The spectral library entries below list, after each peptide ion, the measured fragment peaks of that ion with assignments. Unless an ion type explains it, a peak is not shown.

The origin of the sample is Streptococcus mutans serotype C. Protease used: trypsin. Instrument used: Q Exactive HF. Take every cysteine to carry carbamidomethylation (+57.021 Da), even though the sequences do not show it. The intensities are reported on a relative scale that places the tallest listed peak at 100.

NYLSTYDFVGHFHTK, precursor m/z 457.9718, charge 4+
-----
{129.1020, 16} <y1-H2O>
{130.0862, 4} <y1-NH3>
{136.0755, 100} <imm(Y)>
{147.1129, 11} <y1>
{248.1601, 8} <y2>
{250.1186, 28} <a2>
{278.1126, 15} <b2>
{335.1768, 4} <y5(2+)>
{342.1568, 3} <GHF internal>
{363.6858, 5} <y6(2+)>
{367.2089, 3} <y3-H2O>
{385.2191, 5} <y3>
{391.1966, 19} <b3>
{413.2225, 9} <y7(2+)>
{486.7565, 5} <y8(2+)>
{514.2828, 3} <y4-H2O>
{532.2900, 11} <y4>
{544.2672, 3} <y9(2+)>
{669.3410, 3} <y5>
{708.3586, 5} <y6-H2O>
{726.3680, 22} <y6>
{825.4327, 10} <y7>
-----
How sure: 0.99

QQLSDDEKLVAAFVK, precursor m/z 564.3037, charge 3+
-----
{120.0804, 57} <imm(F)>
{129.1019, 100} <y1-H2O>
{130.0857, 37} <y1-NH3>
{143.1182, 4} <VA-CO internal>
{147.1120, 58} <y1>
{171.1121, 6} <VA internal>
{173.1278, 7} <LS-CO internal>
{197.1278, 6} <y3(2+)>
{201.1220, 13} <LS internal>
{239.1133, 17} <b2-H2O>
{240.0973, 27} <b2-NH3>
{242.1508, 5} <QL internal>
{245.0762, 7} <DE internal>
{246.1804, 23} <y2>
{257.1245, 4} <b2>
{290.1490, 8} <AAF internal>
{318.0907, 9} <SDD internal>
{353.1819, 5} <b3-NH3>
{393.2527, 5} <y3>
{464.2838, 15} <y4>
{535.3193, 32} <y5>
{554.2576, 5} <b5-H2O>
{634.3919, 42} <y6>
{661.3519, 21} <y12(2+)>
{669.2797, 28} <b6-H2O>
{717.8913, 5} <y13(2+)>
{747.4745, 34} <y7>
{798.3165, 14} <b7-H2O>
{875.5618, 8} <y8>
-----
How sure: 0.99

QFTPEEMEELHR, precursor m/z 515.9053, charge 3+
-----
{110.0717, 24} <imm(H)>
{120.0810, 33} <imm(F)>
{156.5932, 7} <y2(2+)>
{158.0927, 4} <y1-NH3>
{171.1127, 12} <TP-CO internal>
{175.1189, 73} <y1>
{199.1078, 49} <TP internal>
{213.1348, 8} <y3(2+)>
{227.1025, 46} <PE internal>
{233.0962, 7} <EM-CO internal>
{248.1398, 20} <a2>
{258.1231, 19} <b2-H2O>
{259.1086, 10} <b2-NH3>
{261.0903, 8} <EM internal>
{268.6514, 9} <y4-H2O(2+)>
{276.1349, 9} <b2>
{295.1518, 8} <y2-NH3>
{312.1775, 55} <y2>
{333.1722, 9} <y5-H2O(2+)>
{356.1443, 36} <PEE internal>
{359.1708, 38} <b3-H2O>
{360.1536, 17} <b3-NH3>
{372.1253, 4} <EEM-H2O internal>
{377.1829, 9} <b3>
{390.1335, 4} <EEM internal>
{390.5112, 16} <y9(3+)>
{407.6981, 7} <y6(2+)>
{425.2617, 60} <y3>
{457.1918, 7} <TPEE internal>
{487.1866, 8} <PEEM internal>
{527.7356, 10} <y8-H2O(2+)>
{536.2953, 8} <y4-H2O>
{536.7437, 8} <y8(2+)>
{554.3044, 77} <y4>
{585.2663, 61} <y9(2+)>
{616.2290, 9} <PEEME internal>
{665.3386, 14} <y5-H2O>
{683.3463, 100} <y5>
{714.3079, 49} <b6-H2O>
{814.3870, 67} <y6>
{845.3515, 11} <b7-H2O>
{943.4302, 65} <y7>
{974.3926, 4} <b8-H2O>
{1054.4674, 10} <y8-H2O>
{1072.4731, 43} <y8>
{1169.5219, 9} <y9>
-----
How sure: 0.99

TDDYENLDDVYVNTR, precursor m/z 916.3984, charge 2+
-----
{136.0753, 66} <imm(Y)>
{332.1070, 37} <b3>
{652.3375, 25} <y5>
{751.4061, 37} <y6>
{866.4295, 34} <y7>
{981.4601, 100} <y8>
{1094.5348, 36} <y9>
{1208.5741, 84} <y10>
{1337.6187, 93} <y11>
-----
How sure: 0.99